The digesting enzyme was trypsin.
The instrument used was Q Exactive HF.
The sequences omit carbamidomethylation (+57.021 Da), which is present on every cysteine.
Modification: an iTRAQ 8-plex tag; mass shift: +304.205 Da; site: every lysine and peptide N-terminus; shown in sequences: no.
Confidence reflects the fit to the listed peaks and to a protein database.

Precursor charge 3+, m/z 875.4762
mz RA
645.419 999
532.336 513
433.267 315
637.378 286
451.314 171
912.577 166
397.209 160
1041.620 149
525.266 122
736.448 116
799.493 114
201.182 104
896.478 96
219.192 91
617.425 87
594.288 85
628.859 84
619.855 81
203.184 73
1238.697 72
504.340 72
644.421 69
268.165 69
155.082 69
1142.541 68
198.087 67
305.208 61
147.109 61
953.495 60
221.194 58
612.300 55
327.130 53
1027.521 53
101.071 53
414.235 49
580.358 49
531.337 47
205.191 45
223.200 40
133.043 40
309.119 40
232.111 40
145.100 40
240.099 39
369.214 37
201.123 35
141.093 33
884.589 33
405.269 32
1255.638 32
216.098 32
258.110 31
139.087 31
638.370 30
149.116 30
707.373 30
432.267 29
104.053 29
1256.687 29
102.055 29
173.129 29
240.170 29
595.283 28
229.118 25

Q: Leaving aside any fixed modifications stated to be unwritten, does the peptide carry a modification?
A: Modifications to report: none.

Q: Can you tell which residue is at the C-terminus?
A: Lysine, K.

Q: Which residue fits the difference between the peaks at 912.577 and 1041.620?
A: Delta = 129.043; match: glutamate (E) (residue mass 129.043).

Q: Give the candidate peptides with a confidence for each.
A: QVIPGLEQSLLDMCVGEK
Conf.: 0.99
Other contenders: none

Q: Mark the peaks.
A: 101.071 is Q immonium, 102.055 is E immonium, 104.053 is M immonium, 133.043 is C(cam) immonium, 155.082 is int(PG), 173.129 is int(SL-CO), 198.087 is int(QS-H2O), 201.123 is int(SL), 216.098 is int(QS), 229.118 is int(LD), 268.165 is int(IPG), 305.208 is cleaved tag, 397.209 is int(PGLE), 405.269 is a1, 433.267 is b1, 451.314 is y1, 504.340 is a2, 525.266 is int(PGLEQ), 532.336 is b2, 580.358 is y2, 617.425 is a3, 637.378 is y3, 645.419 is b3, 736.448 is y4, 799.493 is b5, 896.478 is y5, 912.577 is b6, 1027.521 is y6, 1041.620 is b7, 1142.541 is y7, 1238.697 is b9-H2O, 1255.638 is y8

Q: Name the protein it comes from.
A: peptidylprolyl isomerase (A0A8C2NF39), residues 253 to 270; it is shared, with other genes numbering 3.